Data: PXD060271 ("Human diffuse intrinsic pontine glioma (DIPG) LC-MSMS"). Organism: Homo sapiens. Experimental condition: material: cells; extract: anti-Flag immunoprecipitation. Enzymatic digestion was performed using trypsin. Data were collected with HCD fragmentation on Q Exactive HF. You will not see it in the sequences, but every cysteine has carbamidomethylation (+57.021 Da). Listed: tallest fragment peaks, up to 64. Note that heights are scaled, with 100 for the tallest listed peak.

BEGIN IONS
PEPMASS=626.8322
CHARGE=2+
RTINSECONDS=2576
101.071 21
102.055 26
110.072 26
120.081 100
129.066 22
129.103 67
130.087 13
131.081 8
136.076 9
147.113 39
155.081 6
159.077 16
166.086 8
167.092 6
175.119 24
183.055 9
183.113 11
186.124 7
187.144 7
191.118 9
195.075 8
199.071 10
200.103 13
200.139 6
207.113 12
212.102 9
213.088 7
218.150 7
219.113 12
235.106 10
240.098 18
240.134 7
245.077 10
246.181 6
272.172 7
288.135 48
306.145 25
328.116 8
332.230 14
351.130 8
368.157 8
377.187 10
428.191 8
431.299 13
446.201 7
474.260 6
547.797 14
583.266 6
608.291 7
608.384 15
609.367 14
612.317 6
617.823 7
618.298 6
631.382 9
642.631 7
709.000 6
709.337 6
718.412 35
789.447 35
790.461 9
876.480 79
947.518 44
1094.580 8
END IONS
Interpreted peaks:
| m/z | ion |
|---|---|
| 147.113 | y1 |
| 332.230 | y3 |
| 431.299 | y4 |
| 631.382 | y6 |
| 718.412 | y7 |
| 789.447 | y8 |
| 876.480 | y9 |
| 947.518 | y10 |
| 474.260 | y10^2 |
| 1094.580 | y11 |
| 547.797 | y11^2 |
| 159.077 | b2 |
| 306.145 | b3 |
| 377.187 | b4 |
| 129.103 | y1-H2O |
| 130.087 | y1-NH3 |
| 288.135 | b3-H2O |
| 446.201 | b5-H2O |
| 131.081 | a2 |
| 617.823 | prec-H2O^2 |
| 186.124 | int(GK) |
| 191.118 | int(FA-CO) |
| 207.113 | int(SF-CO) |
| 219.113 | int(FA) |
| 235.106 | int(SF) |
| 102.055 | immonium E |
| 120.081 | immonium F |
Proposed sequence: ASFASASAEVGKK, confident
Modified residues: none
Molecular formula: C54H89N15O19
Theoretical neutral mass: 1251.6459 Da
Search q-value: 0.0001
Protein match: Ribosomal RNA-processing protein 8 (RRP8, O43159)
Species: Homo sapiens
Measured neutral mass: 1251.650 Da